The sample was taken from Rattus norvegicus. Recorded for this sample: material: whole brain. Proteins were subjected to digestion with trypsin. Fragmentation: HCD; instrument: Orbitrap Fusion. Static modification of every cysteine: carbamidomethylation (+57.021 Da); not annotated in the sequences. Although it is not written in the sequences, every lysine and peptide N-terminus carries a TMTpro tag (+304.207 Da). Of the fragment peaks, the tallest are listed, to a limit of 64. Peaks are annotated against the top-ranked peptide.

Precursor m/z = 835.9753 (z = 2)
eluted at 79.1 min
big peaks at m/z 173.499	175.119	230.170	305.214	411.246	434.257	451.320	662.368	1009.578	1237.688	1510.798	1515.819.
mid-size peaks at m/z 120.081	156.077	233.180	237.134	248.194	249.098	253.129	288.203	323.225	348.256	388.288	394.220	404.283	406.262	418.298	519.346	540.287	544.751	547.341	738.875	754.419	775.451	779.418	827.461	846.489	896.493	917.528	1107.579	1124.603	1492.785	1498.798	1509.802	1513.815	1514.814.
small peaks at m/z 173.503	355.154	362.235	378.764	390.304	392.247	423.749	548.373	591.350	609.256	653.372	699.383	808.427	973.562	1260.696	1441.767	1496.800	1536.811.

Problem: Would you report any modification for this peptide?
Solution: No, there is none to report.

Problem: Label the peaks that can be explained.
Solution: 175.119 [y1]; 237.134 [int. HV]; 305.214 [whole tag]; 394.220 [y3-NH3]; 406.262 [a1]; 411.246 [y3]; 434.257 [b1]; 519.346 [a2]; 540.287 [y4]; 547.341 [b2]; 653.372 [y5]; 662.368 [b3]; 699.383 [b10^2]; 754.419 [y6]; 775.451 [b4]; 808.427 [y7-NH3]; 827.461 [precursor-NH3^2]; 846.489 [b5]; 896.493 [y8]; 917.528 [b6]; 1009.578 [y9]; 1107.579 [y10-NH3]; 1124.603 [y10]; 1237.688 [y11]; 1260.696 [b9]

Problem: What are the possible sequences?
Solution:
  EIDIAATLEHVR (almost certain, 99%)

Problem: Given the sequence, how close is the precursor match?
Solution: The m/z calculates to 835.9735, so the error is +2.2 ppm.

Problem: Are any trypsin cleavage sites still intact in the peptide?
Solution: It has none.